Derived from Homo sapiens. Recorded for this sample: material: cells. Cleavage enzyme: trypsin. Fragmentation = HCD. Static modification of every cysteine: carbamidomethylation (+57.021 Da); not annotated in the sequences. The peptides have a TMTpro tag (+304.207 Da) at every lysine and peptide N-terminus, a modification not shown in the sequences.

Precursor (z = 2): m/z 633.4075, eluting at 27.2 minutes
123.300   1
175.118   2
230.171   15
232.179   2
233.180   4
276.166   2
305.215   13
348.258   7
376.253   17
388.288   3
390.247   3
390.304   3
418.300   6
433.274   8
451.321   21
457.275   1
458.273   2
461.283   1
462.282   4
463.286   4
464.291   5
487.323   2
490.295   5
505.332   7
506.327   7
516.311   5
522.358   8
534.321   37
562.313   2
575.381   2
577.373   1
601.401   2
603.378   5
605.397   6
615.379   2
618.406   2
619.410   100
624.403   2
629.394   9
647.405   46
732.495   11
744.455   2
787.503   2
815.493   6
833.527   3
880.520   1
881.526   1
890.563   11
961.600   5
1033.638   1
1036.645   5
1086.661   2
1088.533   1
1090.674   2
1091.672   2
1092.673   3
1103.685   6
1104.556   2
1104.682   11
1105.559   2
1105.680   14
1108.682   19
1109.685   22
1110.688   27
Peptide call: AGTLPAK
Posterior probability: 0.99
Close rivals: none found
Formula: C45[13C]14H102N10[15N]4O15 | Theoretical neutral mass: 1264.8000 Da | Error: +0.3 ppm | Matched intensity: 60% | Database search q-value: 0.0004 | Protein match: Prostaglandin reductase 3 (PTGR3, Q8N4Q0) | Order taken from the database: none
Annotation: 305.22 [tag ion], 348.26 [a1], 376.25 [b1], 433.27 [b2], 451.32 [y1], 505.33 [y2-NH3], 506.33 [a3], 516.31 [b3-H2O], 522.36 [y2], 534.32 [b3], 601.40 [y3-H2O], 619.41 [y3], 624.40 [p-H2O++], 629.39 [b4-H2O], 647.41 [b4], 732.50 [y4], 744.46 [b5], 787.50 [a6], 815.49 [b6], 890.56 [y6]